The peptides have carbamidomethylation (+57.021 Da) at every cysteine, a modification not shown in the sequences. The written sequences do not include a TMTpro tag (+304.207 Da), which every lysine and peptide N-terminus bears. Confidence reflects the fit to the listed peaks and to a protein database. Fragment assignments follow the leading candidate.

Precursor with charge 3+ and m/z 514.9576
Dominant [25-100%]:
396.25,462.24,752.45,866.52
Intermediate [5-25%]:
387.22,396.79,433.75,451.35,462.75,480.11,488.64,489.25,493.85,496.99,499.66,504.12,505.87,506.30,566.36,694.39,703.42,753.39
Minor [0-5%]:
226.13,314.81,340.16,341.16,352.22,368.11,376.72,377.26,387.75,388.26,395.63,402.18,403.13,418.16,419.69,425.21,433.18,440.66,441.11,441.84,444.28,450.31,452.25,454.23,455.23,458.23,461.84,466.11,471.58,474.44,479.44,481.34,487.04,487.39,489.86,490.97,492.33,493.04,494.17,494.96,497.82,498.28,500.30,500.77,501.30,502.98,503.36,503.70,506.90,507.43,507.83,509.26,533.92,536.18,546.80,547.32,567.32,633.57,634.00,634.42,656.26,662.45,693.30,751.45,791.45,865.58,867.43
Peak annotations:
376.72: b4(2+)
396.25: y4(2+)
425.21: b5(2+)
451.35: y1
566.36: y2 or b3
694.39: y3
752.45: b4
753.39: b4 13C
791.45: y4
Shortlist:
1. FGGWPQDK - firm, 98%
Precursor error: +1.4 ppm; Intensity explained: 38%; Bond coverage: 3 of 7; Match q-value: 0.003; Observed mass: 1541.851 Da; Residues the ladder does not order: F1-W4, Q6-D7

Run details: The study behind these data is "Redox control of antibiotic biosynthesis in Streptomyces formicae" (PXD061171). The sample was taken from Streptomyces formicae. Sample conditions: material: whole-cell biomass; medium: SFM agar; time: 5 days growth. Enzyme: trypsin. The mass spectrometer used was Orbitrap Eclipse, with CID as the fragmentation method. Fragments were measured at unit resolution, so match them within 0.5 m/z.